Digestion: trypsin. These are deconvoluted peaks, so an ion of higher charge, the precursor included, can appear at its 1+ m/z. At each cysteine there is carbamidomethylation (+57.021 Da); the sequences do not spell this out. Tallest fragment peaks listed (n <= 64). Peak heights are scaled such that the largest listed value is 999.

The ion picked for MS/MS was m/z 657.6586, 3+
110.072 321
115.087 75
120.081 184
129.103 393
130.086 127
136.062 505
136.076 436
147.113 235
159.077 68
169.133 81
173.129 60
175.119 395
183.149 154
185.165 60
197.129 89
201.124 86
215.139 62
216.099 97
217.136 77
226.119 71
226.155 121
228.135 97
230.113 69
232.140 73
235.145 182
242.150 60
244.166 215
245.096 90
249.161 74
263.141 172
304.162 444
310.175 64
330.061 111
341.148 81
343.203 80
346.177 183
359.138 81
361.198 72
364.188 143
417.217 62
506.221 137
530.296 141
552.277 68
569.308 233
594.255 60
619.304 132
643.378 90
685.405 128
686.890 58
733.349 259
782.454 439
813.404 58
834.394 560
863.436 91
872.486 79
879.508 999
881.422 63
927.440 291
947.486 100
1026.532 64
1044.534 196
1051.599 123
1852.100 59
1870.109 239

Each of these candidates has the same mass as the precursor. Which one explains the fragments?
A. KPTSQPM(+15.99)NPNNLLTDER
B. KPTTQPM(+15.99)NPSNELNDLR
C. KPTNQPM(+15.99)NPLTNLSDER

C. Counting the matched b and y ions gives 4 for A, 2 for B and 12 for C.

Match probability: 0.99
Fragment annotation: y7 = 834.39; y2 = 304.16; y1 = 175.12; b8 = 927.44; y6 = 733.35; b5 = 569.31; y9 = 1044.53; y4 = 506.22; y5 = 619.30; b2 = 226.16; y8 = 947.49; b8-CH4SO = 863.44; y4-NH3(2+) = 245.10; PM(+15.99)N internal = 359.14; b5-NH3 = 552.28; b3-NH3 = 310.18; y9-H2O = 1026.53; b7 = 813.40